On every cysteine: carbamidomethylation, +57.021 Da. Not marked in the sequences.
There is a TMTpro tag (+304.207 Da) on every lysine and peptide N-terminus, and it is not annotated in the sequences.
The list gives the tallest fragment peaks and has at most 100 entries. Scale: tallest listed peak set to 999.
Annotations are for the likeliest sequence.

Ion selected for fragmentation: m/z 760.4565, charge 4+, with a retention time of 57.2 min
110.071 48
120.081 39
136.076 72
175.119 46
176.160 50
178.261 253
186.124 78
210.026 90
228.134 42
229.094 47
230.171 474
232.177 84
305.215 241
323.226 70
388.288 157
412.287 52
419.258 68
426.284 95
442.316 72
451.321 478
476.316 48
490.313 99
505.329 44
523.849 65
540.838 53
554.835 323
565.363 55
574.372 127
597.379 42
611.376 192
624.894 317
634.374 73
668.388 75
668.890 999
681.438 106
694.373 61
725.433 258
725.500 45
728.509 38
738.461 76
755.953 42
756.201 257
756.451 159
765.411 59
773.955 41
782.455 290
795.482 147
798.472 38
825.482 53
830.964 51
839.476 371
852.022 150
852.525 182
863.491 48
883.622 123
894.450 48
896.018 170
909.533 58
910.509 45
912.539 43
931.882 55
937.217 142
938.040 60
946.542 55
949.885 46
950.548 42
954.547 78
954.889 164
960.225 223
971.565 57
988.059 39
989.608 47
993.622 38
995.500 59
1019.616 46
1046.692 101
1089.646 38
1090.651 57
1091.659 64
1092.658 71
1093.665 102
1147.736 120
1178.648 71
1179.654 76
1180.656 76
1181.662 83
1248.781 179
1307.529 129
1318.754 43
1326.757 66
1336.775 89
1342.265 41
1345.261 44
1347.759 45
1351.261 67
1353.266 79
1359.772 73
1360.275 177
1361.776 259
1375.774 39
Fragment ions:
136.076	imm. Y
228.134	int. IN
229.094	int. NN
305.215	intact tag
419.258	b1+
426.284	b2++
442.316	y2++
451.321	y1+
490.313	b3++
523.849	y3++
554.835	b4++
565.363	y4-H2O++
574.372	y4++
611.376	b5++
624.894	y5++
668.890	b6++
681.438	y6++
725.433	b7++
738.461	y7++
755.953	precursor-H2O++++
756.201	precursor-NH3++++
756.451	precursor-NH3++++ isotope
782.455	b8++
795.482	y8++
798.472	int. TTYK
830.964	b9-NH3++
839.476	b9++
852.022	y9++
852.525	y9++ isotope
883.622	y2+
896.018	b10++
909.533	y10++
946.542	b11++
988.059	b12-H2O++
1046.692	y3+
1090.651	b4-H2O+
1091.659	b4-H2O+ isotope
1092.658	b4-H2O+ 2nd isotope
1147.736	y4+
1248.781	y5+
1318.754	b6-H2O+
1336.775	b6+
Match: NKQELDINNITTYKK
ID confidence: near certain, 99%
PTMs: only the fixed ones
Elemental formula: C111[13C]28H232N26[15N]8O39
Calculated mass: 3037.7918 Da
Intensity explained: 58%
Backbone bonds with an ion: 14 of 14
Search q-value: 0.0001
Precursor neutral mass: 3037.797 Da
Residues whose order the peaks leave open: none

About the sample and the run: The sample analysed here came from Mus musculus. Sample conditions: material: heart. The protein sample was treated with trypsin for digestion. Fragment spectra were generated by HCD and measured on Orbitrap Fusion Lumos.